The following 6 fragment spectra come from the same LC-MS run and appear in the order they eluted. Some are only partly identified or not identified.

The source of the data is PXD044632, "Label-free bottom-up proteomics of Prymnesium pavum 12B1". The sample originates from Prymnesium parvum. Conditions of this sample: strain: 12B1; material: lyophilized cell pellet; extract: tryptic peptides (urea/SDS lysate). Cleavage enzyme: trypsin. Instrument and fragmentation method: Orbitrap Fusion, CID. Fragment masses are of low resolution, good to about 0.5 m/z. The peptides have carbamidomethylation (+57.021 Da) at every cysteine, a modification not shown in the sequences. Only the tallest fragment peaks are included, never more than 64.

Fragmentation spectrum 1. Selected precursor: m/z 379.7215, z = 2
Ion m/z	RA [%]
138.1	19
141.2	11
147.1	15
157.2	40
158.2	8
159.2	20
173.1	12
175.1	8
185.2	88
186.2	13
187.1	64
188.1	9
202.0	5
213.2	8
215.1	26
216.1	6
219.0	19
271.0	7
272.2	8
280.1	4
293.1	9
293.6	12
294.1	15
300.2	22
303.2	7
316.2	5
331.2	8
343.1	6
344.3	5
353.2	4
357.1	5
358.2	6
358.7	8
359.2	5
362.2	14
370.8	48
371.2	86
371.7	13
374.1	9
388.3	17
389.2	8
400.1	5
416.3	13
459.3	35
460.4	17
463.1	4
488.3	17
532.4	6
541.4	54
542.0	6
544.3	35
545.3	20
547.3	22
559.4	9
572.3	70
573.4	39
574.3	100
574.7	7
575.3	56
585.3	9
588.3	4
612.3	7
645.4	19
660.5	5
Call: GEIAGIAK
Est. probability: 0.85
Competing matches: none
Annotated peaks:
- 147.1: y1
- 331.2: y3
- 388.3: y4
- 459.3: y5
- 572.3: y6
- 187.1: b2
- 300.2: b3
- 541.4: b6
- 612.3: b7
- 353.2: b4-H2O
- 272.2: a3
- 370.8: p-H2O²⁺

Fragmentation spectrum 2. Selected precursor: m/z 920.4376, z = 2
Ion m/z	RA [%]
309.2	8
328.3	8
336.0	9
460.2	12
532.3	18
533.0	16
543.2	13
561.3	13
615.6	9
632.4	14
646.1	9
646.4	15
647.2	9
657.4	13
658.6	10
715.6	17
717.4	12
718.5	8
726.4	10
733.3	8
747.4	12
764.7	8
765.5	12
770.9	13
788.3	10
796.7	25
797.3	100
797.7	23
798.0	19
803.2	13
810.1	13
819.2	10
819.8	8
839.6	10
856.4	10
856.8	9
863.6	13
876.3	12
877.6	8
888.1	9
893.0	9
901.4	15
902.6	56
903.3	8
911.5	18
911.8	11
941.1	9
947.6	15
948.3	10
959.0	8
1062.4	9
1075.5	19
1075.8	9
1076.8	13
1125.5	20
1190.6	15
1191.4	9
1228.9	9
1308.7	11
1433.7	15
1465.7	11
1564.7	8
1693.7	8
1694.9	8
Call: YATATAADTVNDRDVEK
Est. probability: 0.95
Competing matches: none
Annotated peaks:
- 646.4: y5
- 1075.5: y9
- 1190.6: y10
- 1433.7: y13
- 717.4: y13²⁺
- 336.0: b3
- 765.5: b8
- 1465.7: b14
- 1564.7: b15
- 1693.7: b16
- 561.3: b6-H2O
- 632.4: b7-H2O
- 747.4: b8-H2O
- 947.6: b10-H2O
- 1062.4: b11-NH3
- 911.5: p-H2O²⁺

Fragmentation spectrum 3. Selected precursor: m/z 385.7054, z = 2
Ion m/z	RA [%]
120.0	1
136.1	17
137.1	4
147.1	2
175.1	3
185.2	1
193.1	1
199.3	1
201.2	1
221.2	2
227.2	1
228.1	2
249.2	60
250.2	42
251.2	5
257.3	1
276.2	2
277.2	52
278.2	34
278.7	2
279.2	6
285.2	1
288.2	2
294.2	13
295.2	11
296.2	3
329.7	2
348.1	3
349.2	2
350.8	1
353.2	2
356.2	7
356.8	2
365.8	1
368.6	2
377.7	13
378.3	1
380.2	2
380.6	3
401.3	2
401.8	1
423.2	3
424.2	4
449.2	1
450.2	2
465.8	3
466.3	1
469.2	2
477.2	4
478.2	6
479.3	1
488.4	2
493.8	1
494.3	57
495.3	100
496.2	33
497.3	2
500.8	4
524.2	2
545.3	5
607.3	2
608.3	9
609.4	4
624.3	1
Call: none found

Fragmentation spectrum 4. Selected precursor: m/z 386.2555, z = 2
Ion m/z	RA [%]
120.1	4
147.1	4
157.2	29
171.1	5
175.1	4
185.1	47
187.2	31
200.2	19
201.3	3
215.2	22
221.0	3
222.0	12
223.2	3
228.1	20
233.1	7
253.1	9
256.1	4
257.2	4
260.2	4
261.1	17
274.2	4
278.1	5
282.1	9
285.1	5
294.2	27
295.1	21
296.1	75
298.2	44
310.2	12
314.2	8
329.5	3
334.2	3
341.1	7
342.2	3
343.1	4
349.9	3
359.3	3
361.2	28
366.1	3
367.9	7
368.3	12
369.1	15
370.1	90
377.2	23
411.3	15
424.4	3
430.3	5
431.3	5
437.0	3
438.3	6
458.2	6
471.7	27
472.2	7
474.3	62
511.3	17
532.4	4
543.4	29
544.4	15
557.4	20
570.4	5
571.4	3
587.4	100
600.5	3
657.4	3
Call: no reliable match

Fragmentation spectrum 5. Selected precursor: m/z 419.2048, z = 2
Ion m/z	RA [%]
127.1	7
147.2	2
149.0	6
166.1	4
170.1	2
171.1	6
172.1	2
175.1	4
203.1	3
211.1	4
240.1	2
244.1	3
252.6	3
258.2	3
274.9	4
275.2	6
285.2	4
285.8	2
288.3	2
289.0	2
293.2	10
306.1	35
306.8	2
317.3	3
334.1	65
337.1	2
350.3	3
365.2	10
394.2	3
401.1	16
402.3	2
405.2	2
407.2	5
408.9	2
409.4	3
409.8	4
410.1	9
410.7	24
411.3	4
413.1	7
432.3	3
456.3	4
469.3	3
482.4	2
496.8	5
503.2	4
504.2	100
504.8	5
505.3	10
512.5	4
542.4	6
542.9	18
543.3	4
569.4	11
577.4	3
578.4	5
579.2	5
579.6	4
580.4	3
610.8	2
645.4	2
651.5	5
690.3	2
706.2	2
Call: no confident match

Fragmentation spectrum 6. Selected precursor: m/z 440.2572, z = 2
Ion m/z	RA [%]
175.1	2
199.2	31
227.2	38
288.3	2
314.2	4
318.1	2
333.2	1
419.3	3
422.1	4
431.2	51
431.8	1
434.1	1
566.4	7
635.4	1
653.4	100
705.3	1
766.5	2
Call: LLSFMLR
Est. probability: 0.98
Competing matches: none
Annotated peaks:
- 175.1: y1
- 288.3: y2
- 419.3: y3
- 566.4: y4
- 653.4: y5
- 766.5: y6
- 227.2: b2
- 314.2: b3
- 199.2: a2
- 431.2: p-H2O²⁺